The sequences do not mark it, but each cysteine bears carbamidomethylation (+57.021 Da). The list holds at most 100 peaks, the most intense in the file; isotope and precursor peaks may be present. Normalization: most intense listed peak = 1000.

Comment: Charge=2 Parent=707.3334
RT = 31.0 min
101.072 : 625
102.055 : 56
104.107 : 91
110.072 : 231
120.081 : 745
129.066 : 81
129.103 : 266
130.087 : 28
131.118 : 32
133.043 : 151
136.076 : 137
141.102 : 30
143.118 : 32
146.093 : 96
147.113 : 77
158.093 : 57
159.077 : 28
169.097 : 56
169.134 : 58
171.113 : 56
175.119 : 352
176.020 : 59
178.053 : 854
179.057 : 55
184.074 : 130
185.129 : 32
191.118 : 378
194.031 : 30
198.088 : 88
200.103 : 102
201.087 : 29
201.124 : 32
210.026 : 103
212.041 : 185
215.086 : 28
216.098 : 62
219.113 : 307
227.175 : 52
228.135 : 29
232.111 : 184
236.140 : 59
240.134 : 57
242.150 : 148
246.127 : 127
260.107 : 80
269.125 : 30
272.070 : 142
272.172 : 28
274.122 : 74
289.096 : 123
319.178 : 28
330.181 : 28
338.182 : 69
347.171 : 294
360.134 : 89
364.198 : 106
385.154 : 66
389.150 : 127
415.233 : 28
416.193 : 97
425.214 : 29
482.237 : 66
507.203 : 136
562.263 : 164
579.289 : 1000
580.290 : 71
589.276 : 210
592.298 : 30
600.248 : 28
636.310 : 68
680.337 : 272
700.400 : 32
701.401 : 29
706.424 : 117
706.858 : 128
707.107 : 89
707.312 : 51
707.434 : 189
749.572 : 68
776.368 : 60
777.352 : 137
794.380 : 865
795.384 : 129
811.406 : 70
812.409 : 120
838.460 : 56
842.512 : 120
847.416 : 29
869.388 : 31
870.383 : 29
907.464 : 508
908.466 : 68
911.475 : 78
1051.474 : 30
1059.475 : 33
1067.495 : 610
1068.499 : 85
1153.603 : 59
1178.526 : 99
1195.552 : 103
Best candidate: FAQCINTPGSYR, secure
Formula: C61H92N18O19S; Theoretical neutral mass: 1412.6507 Da; Precursor error: +1.1 ppm; Explained intensity: 61%; Bonds covered: 10 of 11; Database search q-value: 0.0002; Neutral mass: 1412.652 Da
Interpreted peaks:
mz,ion
175.119,y1
338.182,y2
425.214,y3
482.237,y4
579.289,y5
680.337,y6
794.380,y7
907.464,y8
1067.495,y9
1195.552,y10
219.113,b2
347.171,b3
507.203,b4
158.093,y1-NH3
562.263,y5-NH3
776.368,y7-H2O
777.352,y7-NH3
1178.526,y10-NH3
589.276,y10-H2O++
191.118,a2
319.178,a3
198.088,int NT-H2O
200.103,int AQ
216.098,int NT
228.135,int IN
246.127,int CI-CO
274.122,int CI
289.096,int QC
360.134,int AQC
101.072,immonium Q
120.081,immonium F
133.043,immonium C(cam)
136.076,immonium Y
580.290,y5 13C
795.384,y7 13C
908.466,y8 13C
1068.499,y9 13C

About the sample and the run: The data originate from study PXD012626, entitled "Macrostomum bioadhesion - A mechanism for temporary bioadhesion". Species: Macrostomum lignano. Recorded for this sample: strain: DV1; material: tail tissue; extract: deglycosylated. Proteins were subjected to digestion with trypsin. Instrument: Q Exactive; fragmentation: HCD.